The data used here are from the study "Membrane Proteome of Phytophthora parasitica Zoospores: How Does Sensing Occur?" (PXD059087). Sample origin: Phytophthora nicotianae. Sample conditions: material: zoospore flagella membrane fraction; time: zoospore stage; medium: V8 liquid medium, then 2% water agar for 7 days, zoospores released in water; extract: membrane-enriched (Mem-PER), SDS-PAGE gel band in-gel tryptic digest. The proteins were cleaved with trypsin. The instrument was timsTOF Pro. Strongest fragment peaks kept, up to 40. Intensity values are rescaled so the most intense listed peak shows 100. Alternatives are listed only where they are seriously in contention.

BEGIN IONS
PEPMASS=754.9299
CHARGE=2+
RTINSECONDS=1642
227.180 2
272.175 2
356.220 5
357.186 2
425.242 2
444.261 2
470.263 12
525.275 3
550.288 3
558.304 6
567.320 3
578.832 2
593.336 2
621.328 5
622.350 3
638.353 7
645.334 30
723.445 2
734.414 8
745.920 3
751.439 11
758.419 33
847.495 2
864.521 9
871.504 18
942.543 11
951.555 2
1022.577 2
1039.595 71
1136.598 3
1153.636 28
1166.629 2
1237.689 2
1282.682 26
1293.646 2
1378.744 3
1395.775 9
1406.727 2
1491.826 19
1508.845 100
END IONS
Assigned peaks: y2 at 272.175; y4 at 444.261; y5 at 558.304; y6 at 645.334; y7 at 758.419; y8 at 871.504; y9 at 942.543; y10 at 1039.595; y11 at 1153.636; y12 at 1282.682; y13 at 1395.775; b2 at 227.180; b3 at 356.220; b4 at 470.263; b5 at 567.320; b6 at 638.353; b7 at 751.439; b8 at 864.521; b9 at 951.555; b12 at 1237.689; y10-NH3 at 1022.577; y13-NH3 at 1378.744; b5-NH3 at 550.288; b6-NH3 at 621.328; b7-NH3 at 734.414; b8-NH3 at 847.495; a7 at 723.445; p-H2O++ at 745.920; p at 1508.845
Rank 1: ILENPALLSNTAPR (99%)
PTMs: none | Molecular formula: C66H113N19O21 | Calculated mass: 1507.8358 Da | Error: +6.2 ppm | Explained intensity: 91% | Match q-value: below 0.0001 | Neutral mass: 1507.845 Da | Residues whose order the peaks leave open: T11-A12, P13-R14